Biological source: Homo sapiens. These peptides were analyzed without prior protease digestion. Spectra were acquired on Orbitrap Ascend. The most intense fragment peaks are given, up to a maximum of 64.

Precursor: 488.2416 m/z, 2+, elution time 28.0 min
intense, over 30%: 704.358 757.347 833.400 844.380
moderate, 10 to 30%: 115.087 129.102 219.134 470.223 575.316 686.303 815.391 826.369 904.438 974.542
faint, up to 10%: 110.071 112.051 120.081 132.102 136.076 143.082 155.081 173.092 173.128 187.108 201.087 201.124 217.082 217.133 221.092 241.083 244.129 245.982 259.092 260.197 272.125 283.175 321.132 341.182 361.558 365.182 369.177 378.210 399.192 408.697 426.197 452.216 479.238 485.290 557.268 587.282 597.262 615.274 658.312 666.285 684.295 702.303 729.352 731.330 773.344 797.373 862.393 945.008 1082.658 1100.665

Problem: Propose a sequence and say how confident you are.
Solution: AAEEREASL
Confidence: 99%

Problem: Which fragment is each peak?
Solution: 115.09 a_2, 132.10 y_1, 143.08 b_2, 173.09 internal AE-CO, 201.09 internal AE, 201.12 y_2-H2O, 219.13 y_2, 241.08 internal EE-H2O, 244.13 a_3, 259.09 internal EE, 272.13 b_3, 479.24 precursor-H2O(2+), 557.27 b_5, 575.32 y_5, 704.36 y_6, 729.35 a_7, 757.35 b_7, 815.39 y_7-H2O, 826.37 b_8-H2O, 833.40 y_7, 844.38 b_8, 904.44 y_8

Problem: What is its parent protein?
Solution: Nuclear mitotic apparatus protein 1 (NUMA1, Q14980), residues 588 to 596.